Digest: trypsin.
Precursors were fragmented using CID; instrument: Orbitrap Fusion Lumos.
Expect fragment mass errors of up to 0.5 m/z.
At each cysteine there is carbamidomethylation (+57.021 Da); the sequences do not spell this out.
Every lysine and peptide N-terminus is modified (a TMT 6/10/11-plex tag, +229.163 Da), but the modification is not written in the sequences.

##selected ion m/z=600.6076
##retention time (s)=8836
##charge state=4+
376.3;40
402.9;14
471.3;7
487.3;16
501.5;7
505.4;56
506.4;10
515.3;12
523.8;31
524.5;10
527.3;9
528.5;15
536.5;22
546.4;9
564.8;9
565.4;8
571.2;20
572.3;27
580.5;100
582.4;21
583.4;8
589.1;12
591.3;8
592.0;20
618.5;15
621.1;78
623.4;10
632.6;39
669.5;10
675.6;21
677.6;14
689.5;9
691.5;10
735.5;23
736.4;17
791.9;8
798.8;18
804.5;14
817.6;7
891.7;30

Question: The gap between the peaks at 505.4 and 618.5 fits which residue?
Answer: The gap amounts to 113.1; the matching residue is leucine or isoleucine (L/I) at residue mass 113.1.

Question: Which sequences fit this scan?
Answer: LYQGINQLPNVIQALEK [secure, 99%]

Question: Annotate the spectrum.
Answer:
* 376.3 = y1
* 487.3 = y2-H2O
* 505.4 = y2
* 523.8 = b7²⁺
* 572.3 = y8²⁺
* 580.5 = b8²⁺
* 618.5 = y3
* 621.1 = y9²⁺
* 677.6 = y10²⁺
* 689.5 = y4
* 691.5 = b4
* 735.5 = b11²⁺
* 791.9 = b12²⁺
* 798.8 = y12²⁺
* 804.5 = b5
* 817.6 = y5
* 891.7 = b14²⁺

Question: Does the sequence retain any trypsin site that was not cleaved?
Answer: None were missed.